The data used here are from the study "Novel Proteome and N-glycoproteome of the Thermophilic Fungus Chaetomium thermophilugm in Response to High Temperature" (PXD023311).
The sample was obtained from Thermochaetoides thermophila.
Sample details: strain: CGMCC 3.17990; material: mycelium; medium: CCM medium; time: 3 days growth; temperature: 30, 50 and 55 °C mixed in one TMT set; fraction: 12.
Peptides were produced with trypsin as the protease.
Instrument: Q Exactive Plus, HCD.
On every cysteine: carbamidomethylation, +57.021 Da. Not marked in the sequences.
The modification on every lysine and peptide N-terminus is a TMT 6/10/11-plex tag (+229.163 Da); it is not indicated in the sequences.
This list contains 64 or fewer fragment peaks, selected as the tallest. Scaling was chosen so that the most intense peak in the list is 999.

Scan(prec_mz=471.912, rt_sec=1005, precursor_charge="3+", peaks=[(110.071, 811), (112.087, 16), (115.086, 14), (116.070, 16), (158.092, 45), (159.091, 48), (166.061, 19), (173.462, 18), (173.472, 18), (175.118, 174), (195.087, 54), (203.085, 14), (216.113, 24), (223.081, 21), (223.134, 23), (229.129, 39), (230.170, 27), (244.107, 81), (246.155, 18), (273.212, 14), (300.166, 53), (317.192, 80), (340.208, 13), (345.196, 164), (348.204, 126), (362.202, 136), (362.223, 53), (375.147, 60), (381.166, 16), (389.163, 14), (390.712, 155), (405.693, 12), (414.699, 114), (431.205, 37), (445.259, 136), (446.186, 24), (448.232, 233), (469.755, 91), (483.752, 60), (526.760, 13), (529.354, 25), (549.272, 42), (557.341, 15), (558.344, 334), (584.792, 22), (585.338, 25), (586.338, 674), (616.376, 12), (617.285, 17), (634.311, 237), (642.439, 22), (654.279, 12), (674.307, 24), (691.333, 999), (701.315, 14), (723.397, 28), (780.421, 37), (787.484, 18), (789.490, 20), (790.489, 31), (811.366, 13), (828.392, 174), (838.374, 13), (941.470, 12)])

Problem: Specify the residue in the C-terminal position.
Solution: The residue is arginine (R).

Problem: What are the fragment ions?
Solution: H immonium at 110.071 | R-NH3 immonium at 112.087 | y1-NH3 at 158.092 | W immonium at 159.091 | y1 at 175.118 | int(HG) at 195.087 | int(MA) at 203.085 | int(GW-CO) at 216.113 | y2-NH3 at 229.129 | intact tag at 230.170 | int(GW) at 244.107 | y2 at 246.155 | y3-NH3 at 300.166 | y3 at 317.192 | b1 at 345.196 | b4^2 at 362.202 | int(GWM) at 375.147 | int(HGW) at 381.166 | int(WMA) at 389.163 | b5^2 at 390.712 | y7^2 at 414.699 | y4-NH3 at 431.205 | a2 at 445.259 | int(GWMA) at 446.186 | y4 at 448.232 | b6^2 at 483.752 | y9-NH3^2 at 526.760 | b7^2 at 549.272 | a3 at 558.344 | b8^2 at 584.792 | b3 at 586.338 | y5-NH3 at 617.285 | y5 at 634.311 | y6-NH3 at 674.307 | y6 at 691.333 | b4 at 723.397 | b5 at 780.421 | y7-NH3 at 811.366 | y7 at 828.392 | y8 at 941.470

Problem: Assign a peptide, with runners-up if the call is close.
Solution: DQIHGWMAAR
ID confidence: near certain

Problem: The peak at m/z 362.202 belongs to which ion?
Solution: m/z 362.202 is assigned as b4^2, that is, the first 4 residues (DQIH), charge 2+.

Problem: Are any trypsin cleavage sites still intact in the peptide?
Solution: Zero missed sites.

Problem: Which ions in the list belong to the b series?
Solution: b1, b3, b4, b5, b6, b7 and b8.

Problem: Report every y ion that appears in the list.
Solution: y1, y2, y3, y4, y5, y6, y7 and y8.